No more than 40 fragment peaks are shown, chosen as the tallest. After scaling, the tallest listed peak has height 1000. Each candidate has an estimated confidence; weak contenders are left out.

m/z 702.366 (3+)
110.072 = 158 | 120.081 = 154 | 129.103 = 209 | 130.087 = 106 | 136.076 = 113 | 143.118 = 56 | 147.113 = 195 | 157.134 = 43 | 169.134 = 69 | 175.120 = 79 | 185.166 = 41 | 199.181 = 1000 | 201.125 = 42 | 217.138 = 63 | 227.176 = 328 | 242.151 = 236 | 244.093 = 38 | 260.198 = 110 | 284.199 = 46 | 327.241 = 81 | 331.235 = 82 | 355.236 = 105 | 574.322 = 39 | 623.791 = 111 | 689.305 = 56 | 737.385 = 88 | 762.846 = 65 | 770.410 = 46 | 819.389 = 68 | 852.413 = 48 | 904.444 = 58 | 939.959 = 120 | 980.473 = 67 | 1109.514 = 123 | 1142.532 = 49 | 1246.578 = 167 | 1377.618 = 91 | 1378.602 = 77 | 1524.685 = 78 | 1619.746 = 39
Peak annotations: [(110.07, "imm(H)"), (120.08, "imm(F)"), (129.10, "y1-18"), (130.09, "y1-17"), (136.08, "imm(Y)"), (147.11, "y1"), (199.18, "a2"), (227.18, "b2"), (242.15, "internal IAG"), (244.09, "internal QD"), (260.20, "y2"), (284.20, "internal GII"), (327.24, "a4"), (331.24, "y3"), (355.24, "b4"), (574.32, "y5"), (623.79, "y10(2+)"), (689.31, "y11(2+)"), (737.39, "y6"), (762.85, "y12(2+)"), (819.39, "y13(2+)"), (852.41, "y7"), (904.44, "y15(2+)"), (939.96, "y16(2+)"), (980.47, "y8"), (1109.51, "y9"), (1246.58, "y10"), (1377.62, "y11"), (1524.69, "y12"), (1619.75, "y13-18")]
Interpretation: LIAGIIFMHEQDYNEALK [very high, 99%]
Molecular formula: C96H149N23O28S; Neutral mass: 2104.076 Da; Residues whose order the peaks leave open: N14-E15

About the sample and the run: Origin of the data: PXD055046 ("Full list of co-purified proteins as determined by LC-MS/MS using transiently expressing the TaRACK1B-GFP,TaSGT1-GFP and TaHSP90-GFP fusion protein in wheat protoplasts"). The biological source of the sample is Triticum aestivum. The sample: material: protoplasts; genotype: transient expression of TaSGT1-GFP; treatment: bait TaSGT1-GFP; time: 16 h after transfection; extract: immunoprecipitation eluate. The proteins had been digested by trypsin. MS/MS fragmentation: HCD.